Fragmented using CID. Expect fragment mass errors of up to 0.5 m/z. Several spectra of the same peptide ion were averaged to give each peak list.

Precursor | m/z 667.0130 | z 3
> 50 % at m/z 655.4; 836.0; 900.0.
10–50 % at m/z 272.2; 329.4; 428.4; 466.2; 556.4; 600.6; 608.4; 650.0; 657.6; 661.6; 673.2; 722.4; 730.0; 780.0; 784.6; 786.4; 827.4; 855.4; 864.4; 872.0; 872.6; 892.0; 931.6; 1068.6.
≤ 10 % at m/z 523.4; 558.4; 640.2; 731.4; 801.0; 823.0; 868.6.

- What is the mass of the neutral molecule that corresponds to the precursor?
  Result 1998.017 Da; calc: (m/z − 1.00728) × 3.

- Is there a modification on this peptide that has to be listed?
  Nope.

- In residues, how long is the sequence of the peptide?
  Peptide length = 18 residues.

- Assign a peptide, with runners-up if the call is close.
  1) AEGPSVERLEFEVQVGPR | 0.99

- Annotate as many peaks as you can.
  y(2)+ (272.2), y(3)+ (329.4), y(4)+ (428.4), b(6)-H2O+ (523.4), y(5)+ (556.4), y(16)+++ (600.6), b(11)++ (608.4), y(6)+ (655.4), b(12)++ (673.2), b(13)++ (722.4), y(12)++ (730.0), y(7)+ (784.6), b(14)++ (786.4), y(14)++ (823.0), b(15)++ (836.0), b(16)++ (864.4), y(16)++ (900.0), y(8)+ (931.6), b(10)+ (1068.6)